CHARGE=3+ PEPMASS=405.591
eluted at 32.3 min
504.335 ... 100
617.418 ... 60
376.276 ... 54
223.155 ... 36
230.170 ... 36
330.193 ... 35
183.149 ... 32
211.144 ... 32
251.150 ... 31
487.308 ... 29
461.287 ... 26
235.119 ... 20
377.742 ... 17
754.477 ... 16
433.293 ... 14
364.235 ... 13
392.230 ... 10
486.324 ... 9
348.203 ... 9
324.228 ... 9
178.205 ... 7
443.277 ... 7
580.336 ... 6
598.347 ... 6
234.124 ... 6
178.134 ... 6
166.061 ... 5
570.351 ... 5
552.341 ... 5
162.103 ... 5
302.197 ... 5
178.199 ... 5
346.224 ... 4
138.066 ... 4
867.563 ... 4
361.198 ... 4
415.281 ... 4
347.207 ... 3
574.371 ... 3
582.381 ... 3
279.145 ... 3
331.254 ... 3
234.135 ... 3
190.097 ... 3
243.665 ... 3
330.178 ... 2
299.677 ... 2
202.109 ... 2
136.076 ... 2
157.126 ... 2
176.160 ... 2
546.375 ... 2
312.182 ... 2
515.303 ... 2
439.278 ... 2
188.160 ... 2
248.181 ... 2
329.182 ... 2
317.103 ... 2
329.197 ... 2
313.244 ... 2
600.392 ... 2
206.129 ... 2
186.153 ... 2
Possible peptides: {"HPLLHIQK[TMT6plex]": "99%"}
Intensity explained: 84%; Bonds covered: 6 of 7; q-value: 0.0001; Source protein: Endoplasmic reticulum resident protein 44 (Erp44, Q9D1Q6); Protein positions: 306-313; Protein's organism: Mus musculus; Measured neutral mass: 1213.751 Da; Order not fixed by the main ion series: H1-P2
Fragment assignments: 376.276 = y1; 504.335 = y2; 617.418 = y3; 754.477 = y4; 377.742 = y4 2+; 867.563 = y5; 235.119 = b2; 348.203 = b3; 461.287 = b4; 598.347 = b5; 299.677 = b5 2+; 486.324 = y2-H2O; 487.308 = y2-NH3; 600.392 = y3-NH3; 330.193 = b3-H2O; 443.277 = b4-H2O; 580.336 = b5-H2O; 433.293 = a4; 570.351 = a5; 183.149 = internal PL-CO; 211.144 = internal PL; 223.155 = internal LH-CO; 251.150 = internal LH; 324.228 = internal PLL; 364.235 = internal LLH; 574.371 = internal PLLHI; 230.170 = intact tag

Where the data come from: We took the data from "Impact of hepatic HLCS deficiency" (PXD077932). The sample derives from Mus musculus. Sample details: run type: fraction series; material: liver; genotype: Hlcs floxed; time: 24 h fasted; tmt mix: eGFP-injected control and iCre-injected Hlcs liver knockout; fraction: 5. The enzyme used for digestion was trypsin. Note that the data were acquired on Orbitrap Fusion Lumos with HCD fragmentation.